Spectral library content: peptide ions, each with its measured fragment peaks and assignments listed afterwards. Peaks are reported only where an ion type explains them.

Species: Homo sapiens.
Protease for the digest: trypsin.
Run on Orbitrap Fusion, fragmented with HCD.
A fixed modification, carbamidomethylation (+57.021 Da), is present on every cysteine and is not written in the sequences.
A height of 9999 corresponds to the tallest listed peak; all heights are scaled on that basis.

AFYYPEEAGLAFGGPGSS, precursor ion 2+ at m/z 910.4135
120.081 : 1579 [immonium F]
127.087 : 604 [int GP-CO]
136.076 : 7929 [immonium Y]
155.082 : 1371 [int GP]
175.071 : 556 [y2-H2O]
191.118 : 2966 [a2]
193.082 : 827 [y2]
212.103 : 835 [int GGP]
219.113 : 3925 [b2]
227.103 : 1465 [int PE]
242.114 : 1725 [int PGS]
269.125 : 1084 [int GGPG]
299.137 : 2512 [int GPGS]
329.145 : 1758 [y4-H2O]
347.156 : 9999 [y4]
356.147 : 2776 [int PEE]
382.176 : 7597 [b3]
386.167 : 893 [y5-H2O]
404.178 : 3762 [y5]
427.183 : 2178 [int PEEA]
443.189 : 1100 [y6-H2O]
461.199 : 3198 [y6]
484.205 : 811 [int PEEAG]
517.244 : 1078 [a4]
519.207 : 595 [int YPEE]
545.240 : 746 [b4]
590.256 : 854 [y7-H2O]
597.289 : 1830 [int PEEAGL]
608.269 : 3310 [y7]
661.292 : 612 [y8-H2O]
679.304 : 1959 [y8]
831.394 : 948 [y10-H2O]
849.411 : 1091 [y10]
920.450 : 623 [y11]
971.415 : 581 [b8]
1028.432 : 688 [b9]
1141.513 : 780 [b10]
1142.524 : 811 [b10 isotope]
1257.574 : 995 [y14-H2O]
1275.586 : 1946 [y14]
Confidence in the match: almost certain

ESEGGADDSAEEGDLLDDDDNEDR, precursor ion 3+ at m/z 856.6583
102.055 : 252 [a1]
175.119 : 279 [y1]
290.146 : 487 [y2]
302.098 : 343 [int ADD]
346.124 : 279 [b3]
419.188 : 410 [y3]
431.141 : 273 [int EEGD]
460.168 : 235 [b5]
497.172 : 238 [y8++]
513.193 : 364 [b6-H2O]
531.204 : 592 [b6]
533.235 : 382 [y4]
553.716 : 1482 [y9++]
610.258 : 536 [y10++]
610.760 : 566 [y10++ isotope]
646.233 : 511 [b7]
648.262 : 496 [y5]
696.282 : 651 [y12++]
760.802 : 609 [y13++]
761.251 : 347 [b8]
763.285 : 1068 [y6]
825.324 : 248 [y14++]
830.279 : 283 [b9-H2O]
848.288 : 532 [b9]
850.648 : 322 [precursor-H2O+++]
860.842 : 244 [y15++]
878.312 : 2756 [y7]
901.317 : 519 [b10-H2O]
919.331 : 871 [b10]
975.330 : 597 [y8-H2O]
993.340 : 9999 [y8]
1030.363 : 418 [b11-H2O]
1048.372 : 1566 [b11]
1088.409 : 272 [y9-H2O]
1089.407 : 284 [y9-NH3]
1106.424 : 4318 [y9]
1159.401 : 277 [b12-H2O]
1177.409 : 668 [b12]
1219.509 : 377 [y10]
1234.434 : 235 [b13]
1331.451 : 385 [b14-H2O]
1349.460 : 2890 [b14]
1391.555 : 276 [y12]
1444.543 : 332 [b15-H2O]
1462.542 : 1544 [b15]
Confidence in the match: almost certain

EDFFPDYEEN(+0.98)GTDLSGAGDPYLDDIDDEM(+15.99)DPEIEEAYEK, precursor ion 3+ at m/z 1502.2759
147.113 : 1130 [y1]
276.155 : 2040 [y2]
374.134 : 485 [b3-H2O]
392.146 : 2265 [b3]
439.218 : 2500 [y3]
510.256 : 1939 [y4]
511.218 : 1159 [a4]
521.203 : 586 [b4-H2O]
539.214 : 3353 [b4]
639.298 : 1919 [y5]
751.290 : 587 [b6]
768.341 : 4325 [y6]
864.843 : 552 [y14++]
881.426 : 1010 [y7]
914.356 : 1486 [b7]
921.384 : 764 [y15++]
978.898 : 885 [y16++]
979.401 : 1484 [y16++ isotope]
1036.410 : 1608 [y17++]
1036.912 : 2262 [y17++ isotope]
1043.398 : 2142 [b8]
1092.953 : 4453 [y18++]
1107.520 : 4906 [y9]
1172.446 : 1434 [b9]
1214.000 : 492 [y20-H2O++]
1222.549 : 2306 [y10]
1223.012 : 9999 [y20++]
1280.524 : 1945 [y21++]
1287.469 : 1120 [b10]
1309.037 : 6462 [y22++]
1344.553 : 1012 [y23++]
1369.583 : 935 [y11]
1373.065 : 5006 [y24++]
1407.583 : 481 [y25-H2O++]
1416.582 : 4000 [y25++]
1427.526 : 485 [b12-H2O]
1445.543 : 1171 [b12]
1496.264 : 1119 [precursor-H2O+++]
1498.626 : 730 [y12]
1560.569 : 673 [b13]
1609.674 : 537 [y29++]
1613.654 : 561 [y13]
1614.663 : 732 [y13 isotope]
1655.629 : 619 [b14-H2O]
1667.196 : 584 [y30++]
1673.644 : 1640 [b14]
1728.688 : 1311 [y14]
1760.680 : 1436 [b15]
1888.752 : 906 [b17]
Confidence in the match: almost certain